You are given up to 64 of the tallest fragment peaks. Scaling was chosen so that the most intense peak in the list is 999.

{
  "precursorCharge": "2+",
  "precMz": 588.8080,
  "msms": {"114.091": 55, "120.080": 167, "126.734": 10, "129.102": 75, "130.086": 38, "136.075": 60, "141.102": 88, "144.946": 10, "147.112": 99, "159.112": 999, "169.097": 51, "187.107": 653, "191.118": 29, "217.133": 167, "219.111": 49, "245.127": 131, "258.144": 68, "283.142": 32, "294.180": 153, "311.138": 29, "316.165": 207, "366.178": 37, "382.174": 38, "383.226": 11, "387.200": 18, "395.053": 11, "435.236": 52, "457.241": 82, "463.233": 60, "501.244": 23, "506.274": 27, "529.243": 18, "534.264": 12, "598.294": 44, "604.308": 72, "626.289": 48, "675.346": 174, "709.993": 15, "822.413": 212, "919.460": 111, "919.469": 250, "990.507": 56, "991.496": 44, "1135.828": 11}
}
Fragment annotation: a2+ = 159.112, b2+ = 187.107, y7+ = 919.469, y6+ = 822.413, APF internal = 316.165, y5+ = 675.346, PF-CO internal = 217.133, imm(F) = 120.080, y2+ = 294.180, PF internal = 245.127, y1+ = 147.112, y3+ = 457.241, y1-H2O+ = 129.102, y4+ = 604.308, b3+ = 258.144, PFAF internal = 463.233, imm(Y) = 136.075, y8+ = 990.507, b2-H2O+ = 169.097, FA internal = 219.111, AFY internal = 382.174, y1-NH3+ = 130.086, FAF internal = 366.178, FY-CO internal = 283.142, FA-CO internal = 191.118, FY internal = 311.138, FAFY internal = 529.243, APFA internal = 387.200
Call: SVAPFAFYFK - confident, 99%
Modified residues: none | Error: -0.1 ppm | Intensity explained: 88% | Order taken from the database: S1-V2

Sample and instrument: Protein cleavage by trypsin. Mass spectrometer used: Q Exactive. Fragment m/z values are singly charged equivalents where a charge could be assigned, and as recorded otherwise.